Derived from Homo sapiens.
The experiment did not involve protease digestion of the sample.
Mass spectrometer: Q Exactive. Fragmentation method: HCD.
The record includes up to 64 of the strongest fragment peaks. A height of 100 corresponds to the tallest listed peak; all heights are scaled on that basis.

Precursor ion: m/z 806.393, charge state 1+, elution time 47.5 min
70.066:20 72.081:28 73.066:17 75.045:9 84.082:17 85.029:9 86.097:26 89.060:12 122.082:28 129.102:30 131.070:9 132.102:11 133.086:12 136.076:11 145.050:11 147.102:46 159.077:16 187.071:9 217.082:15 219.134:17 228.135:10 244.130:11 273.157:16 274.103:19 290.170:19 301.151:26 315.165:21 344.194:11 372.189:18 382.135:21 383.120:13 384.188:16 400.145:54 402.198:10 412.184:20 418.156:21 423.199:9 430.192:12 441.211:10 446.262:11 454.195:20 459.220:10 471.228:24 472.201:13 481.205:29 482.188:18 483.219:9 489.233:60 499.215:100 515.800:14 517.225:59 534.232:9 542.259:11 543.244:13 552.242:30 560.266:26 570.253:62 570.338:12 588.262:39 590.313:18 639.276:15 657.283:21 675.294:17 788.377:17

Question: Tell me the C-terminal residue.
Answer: Leucine or isoleucine [L/I].

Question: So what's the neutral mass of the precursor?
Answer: With 1.00728 as the proton mass, (m/z − 1.00728) × 1 = 805.386 Da.

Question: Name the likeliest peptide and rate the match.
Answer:
#1 SEGSGVASL: 99%

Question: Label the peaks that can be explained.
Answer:
72.081	immonium V
86.097	immonium L/I
132.102	y1+
159.077	int. AS
187.071	int. EG
217.082	b2+
219.134	y2+
228.135	int. GVA
244.130	int. SGV
274.103	b3+
290.170	y3+
301.151	int. GSGV
315.165	int. SGVA
400.145	b5-H2O+
418.156	b5+
446.262	y5+
489.233	a6+
499.215	b6-H2O+
517.225	b6+
560.266	a7+
570.253	b7-H2O+
588.262	b7+
590.313	y7+
657.283	b8-H2O+
675.294	b8+
788.377	precursor-H2O+

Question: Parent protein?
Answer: Rho GTPase-activating protein 30 (ARHGAP30, Q7Z6I6), residues 862 to 870.

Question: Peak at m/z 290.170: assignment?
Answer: mz=290.170; ion=y3+; description=the last 3 residues (ASL), charge 1+

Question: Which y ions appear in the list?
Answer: y1, y2, y3, y5 and y7.